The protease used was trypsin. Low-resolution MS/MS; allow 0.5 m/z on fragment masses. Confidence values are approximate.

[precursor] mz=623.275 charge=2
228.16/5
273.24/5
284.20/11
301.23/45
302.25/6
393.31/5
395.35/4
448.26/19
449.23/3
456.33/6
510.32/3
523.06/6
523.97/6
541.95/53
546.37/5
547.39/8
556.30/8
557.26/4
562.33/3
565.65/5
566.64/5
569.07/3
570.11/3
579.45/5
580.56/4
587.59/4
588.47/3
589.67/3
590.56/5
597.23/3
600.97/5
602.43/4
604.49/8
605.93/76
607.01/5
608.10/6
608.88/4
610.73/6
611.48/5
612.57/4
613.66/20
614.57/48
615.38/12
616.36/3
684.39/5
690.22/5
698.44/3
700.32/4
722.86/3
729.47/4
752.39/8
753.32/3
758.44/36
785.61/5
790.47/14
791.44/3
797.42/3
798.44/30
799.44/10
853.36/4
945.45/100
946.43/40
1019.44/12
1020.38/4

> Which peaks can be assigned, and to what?
* 393.31 = y3
* 556.30 = y4
* 684.39 = y5
* 798.44 = y6
* 945.45 = y7
* 541.95 = y8++
* 301.23 = b2
* 448.26 = b3
* 562.33 = b4
* 853.36 = b6
* 284.20 = b2-NH3
* 273.24 = a2
* 614.57 = p-H2O++
* 449.23 = b3 iso1
* 799.44 = y6 iso1
* 946.43 = y7 iso1

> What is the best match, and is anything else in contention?
YHFNQYSMR 0.99

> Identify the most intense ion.
m/z 945.45 corresponds to y7, i.e. the last 7 residues (FNQYSMR), charge 1+.

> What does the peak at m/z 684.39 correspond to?
For m/z 684.39, the assignment is y5: the last 5 residues (QYSMR), charge 1+.

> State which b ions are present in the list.
b2, b3, b4 and b6.

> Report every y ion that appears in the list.
y3, y4, y5, y6, y7 and y8.